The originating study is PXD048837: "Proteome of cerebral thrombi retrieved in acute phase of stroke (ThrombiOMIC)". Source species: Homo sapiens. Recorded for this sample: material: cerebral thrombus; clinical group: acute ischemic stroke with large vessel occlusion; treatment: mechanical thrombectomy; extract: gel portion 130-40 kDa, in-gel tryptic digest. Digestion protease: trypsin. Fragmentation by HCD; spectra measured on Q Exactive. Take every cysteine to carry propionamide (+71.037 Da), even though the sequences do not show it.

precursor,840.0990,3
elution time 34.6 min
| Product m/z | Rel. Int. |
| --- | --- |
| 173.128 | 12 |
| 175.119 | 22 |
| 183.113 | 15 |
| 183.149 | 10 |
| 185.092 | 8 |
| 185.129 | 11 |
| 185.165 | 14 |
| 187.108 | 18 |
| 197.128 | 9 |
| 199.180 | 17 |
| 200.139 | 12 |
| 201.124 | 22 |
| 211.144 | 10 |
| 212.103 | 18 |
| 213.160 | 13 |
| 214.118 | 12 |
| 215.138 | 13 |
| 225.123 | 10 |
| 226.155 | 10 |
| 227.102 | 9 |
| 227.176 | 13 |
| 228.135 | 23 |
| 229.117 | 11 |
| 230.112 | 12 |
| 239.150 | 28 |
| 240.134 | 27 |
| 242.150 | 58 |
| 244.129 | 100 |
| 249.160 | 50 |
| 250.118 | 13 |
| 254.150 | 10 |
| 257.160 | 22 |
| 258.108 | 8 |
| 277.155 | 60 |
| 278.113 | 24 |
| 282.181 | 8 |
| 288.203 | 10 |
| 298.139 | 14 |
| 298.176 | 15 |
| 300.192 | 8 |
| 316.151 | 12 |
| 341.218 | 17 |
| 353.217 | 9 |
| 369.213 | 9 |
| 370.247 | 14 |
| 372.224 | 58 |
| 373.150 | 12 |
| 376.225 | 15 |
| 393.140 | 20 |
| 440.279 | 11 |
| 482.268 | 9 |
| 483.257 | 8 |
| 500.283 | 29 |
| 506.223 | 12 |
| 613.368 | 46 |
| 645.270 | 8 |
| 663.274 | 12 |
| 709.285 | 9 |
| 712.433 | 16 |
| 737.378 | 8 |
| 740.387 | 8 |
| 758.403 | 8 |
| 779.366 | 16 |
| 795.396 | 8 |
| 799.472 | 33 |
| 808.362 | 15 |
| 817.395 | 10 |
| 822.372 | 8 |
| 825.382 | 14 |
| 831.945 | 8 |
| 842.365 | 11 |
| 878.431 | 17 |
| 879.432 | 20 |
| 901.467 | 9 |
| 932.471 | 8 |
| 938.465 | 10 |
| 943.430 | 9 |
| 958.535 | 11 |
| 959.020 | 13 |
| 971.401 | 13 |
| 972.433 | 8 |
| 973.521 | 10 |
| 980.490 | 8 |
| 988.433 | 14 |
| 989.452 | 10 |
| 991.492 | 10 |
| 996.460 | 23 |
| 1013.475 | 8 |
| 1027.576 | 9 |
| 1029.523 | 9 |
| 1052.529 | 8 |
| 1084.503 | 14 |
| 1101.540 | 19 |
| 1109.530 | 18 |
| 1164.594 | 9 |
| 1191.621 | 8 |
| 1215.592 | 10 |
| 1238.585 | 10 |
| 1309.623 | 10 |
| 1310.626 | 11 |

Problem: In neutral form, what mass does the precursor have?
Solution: 2517.275 Da, which is the difference m/z − 1.00728 multiplied by 3.

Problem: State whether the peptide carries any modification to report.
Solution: No modifications to list.

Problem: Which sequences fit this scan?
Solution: LYVYNDGYLLNYDLSVLQKPQ
How sure: 99%

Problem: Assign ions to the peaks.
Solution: 227.102 -> y(2)-NH3; 244.129 -> y(2); 249.160 -> a(2); 277.155 -> b(2); 282.181 -> int LSV-H2O; 298.139 -> int DLS-H2O; 300.192 -> int LSV; 316.151 -> int DLS; 341.218 -> int LLN; 370.247 -> int LQK; 372.224 -> y(3); 376.225 -> b(3); 393.140 -> int YND; 483.257 -> y(4)-NH3; 500.283 -> y(4); 506.223 -> int LNYD; 613.368 -> y(5); 712.433 -> y(6); 799.472 -> y(7); 808.362 -> b(7)-NH3; 825.382 -> b(7); 971.401 -> b(8)-NH3; 988.433 -> b(8); 1027.576 -> y(9); 1084.503 -> b(9)-NH3; 1101.540 -> b(9); 1310.626 -> b(11)-H2O